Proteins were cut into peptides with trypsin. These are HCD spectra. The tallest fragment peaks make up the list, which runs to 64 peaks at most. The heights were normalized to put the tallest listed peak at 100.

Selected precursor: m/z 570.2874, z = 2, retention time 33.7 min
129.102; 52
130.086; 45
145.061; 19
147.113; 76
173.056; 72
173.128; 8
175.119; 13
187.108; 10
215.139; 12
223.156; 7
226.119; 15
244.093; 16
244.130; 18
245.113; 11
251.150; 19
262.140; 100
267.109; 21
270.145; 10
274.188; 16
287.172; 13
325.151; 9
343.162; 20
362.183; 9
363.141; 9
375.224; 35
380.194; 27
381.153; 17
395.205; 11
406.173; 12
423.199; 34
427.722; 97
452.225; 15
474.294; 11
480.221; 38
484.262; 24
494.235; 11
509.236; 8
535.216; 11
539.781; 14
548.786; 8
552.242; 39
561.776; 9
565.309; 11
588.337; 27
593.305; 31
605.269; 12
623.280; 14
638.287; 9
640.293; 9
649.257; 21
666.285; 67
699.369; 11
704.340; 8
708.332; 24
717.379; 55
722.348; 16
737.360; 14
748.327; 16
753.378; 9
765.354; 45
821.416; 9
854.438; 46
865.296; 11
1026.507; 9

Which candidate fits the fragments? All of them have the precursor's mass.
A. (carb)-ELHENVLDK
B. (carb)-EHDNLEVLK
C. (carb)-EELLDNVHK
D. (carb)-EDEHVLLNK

(A)

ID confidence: 0.99
Interpreted peaks:
129.10 → y1-H2O
130.09 → y1-NH3
145.06 → a1
147.11 → y1
173.06 → b1
223.16 → int. LH-CO
244.09 → int. EN
244.13 → y2-H2O
245.11 → y2-NH3
251.15 → int. LH
262.14 → y2
267.11 → int. HE
325.15 → int. ENV-H2O
343.16 → int. ENV
362.18 → int. LHE-H2O
363.14 → int. HEN-H2O
375.22 → y3
380.19 → int. LHE
381.15 → int. HEN
395.21 → a3
423.20 → b3
427.72 → y7 2+
474.29 → y4
480.22 → int. HENV
484.26 → y8 2+
494.24 → int. LHEN
552.24 → b4
561.78 → prec-NH3 2+
588.34 → y5
638.29 → a5
649.26 → b5-NH3
666.29 → b5
699.37 → y6-H2O
717.38 → y6
737.36 → a6
748.33 → b6-NH3
765.35 → b6
854.44 → y7